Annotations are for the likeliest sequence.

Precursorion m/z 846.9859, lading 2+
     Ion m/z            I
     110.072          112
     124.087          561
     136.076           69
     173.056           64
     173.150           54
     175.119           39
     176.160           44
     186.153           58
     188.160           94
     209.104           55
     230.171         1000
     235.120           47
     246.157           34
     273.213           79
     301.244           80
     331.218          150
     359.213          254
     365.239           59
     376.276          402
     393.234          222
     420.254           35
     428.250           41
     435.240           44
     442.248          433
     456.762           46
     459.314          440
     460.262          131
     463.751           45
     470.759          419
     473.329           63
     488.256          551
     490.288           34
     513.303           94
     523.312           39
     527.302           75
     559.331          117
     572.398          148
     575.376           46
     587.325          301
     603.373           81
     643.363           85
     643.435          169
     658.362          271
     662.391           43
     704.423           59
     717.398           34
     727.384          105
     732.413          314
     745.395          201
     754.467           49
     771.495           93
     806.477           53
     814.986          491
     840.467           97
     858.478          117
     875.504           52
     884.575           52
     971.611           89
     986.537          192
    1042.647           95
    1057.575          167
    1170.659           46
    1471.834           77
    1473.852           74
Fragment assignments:
m/z 230.17: tag ion
m/z 331.22: a1
m/z 359.21: b1
m/z 376.28: y1
m/z 459.31: y2-CH4SO
m/z 460.26: a2
m/z 488.26: b2
m/z 523.31: y2
m/z 559.33: a3
m/z 572.40: y3-CH4SO
m/z 587.33: b3
m/z 643.44: y4-CH4SO
m/z 658.36: b4
m/z 717.40: a5
m/z 727.38: b5-H2O
m/z 745.40: b5
m/z 771.50: y5-CH4SO
m/z 814.99: parent-CH4SO²⁺
m/z 840.47: b6-H2O
m/z 858.48: b6
m/z 884.58: y6-CH4SO
m/z 971.61: y7-CH4SO
m/z 986.54: b7
m/z 1042.65: y8-CH4SO
m/z 1057.58: b8
m/z 1170.66: b9
Plausible peptides:
1. [TMT6plex]-EEVASLQAIM[Oxidation]K[TMT6plex]: 0.99
Elemental formula: C68[13C]8H131N15[15N]2O23S; Error: +2.3 ppm; Explained intensity: 59%; Bonds covered: 10 of 10; Species: Mus musculus; Precursor neutral mass: 1691.957 Da; Stretches of unproven order: none

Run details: Material from Mus musculus was analysed. Conditions of this sample: strain: C57BL/6 background; material: tibialis anterior muscle; health: mixed: healthy and Duchenne muscular dystrophy models; time: 80 weeks of age; multiplexed genotypes: wild type, mdx, mdx52 (3 mice each); fraction: IEF fraction 44. The digest was prepared with trypsin. Mass spectrometer Q Exactive, fragmentation HCD.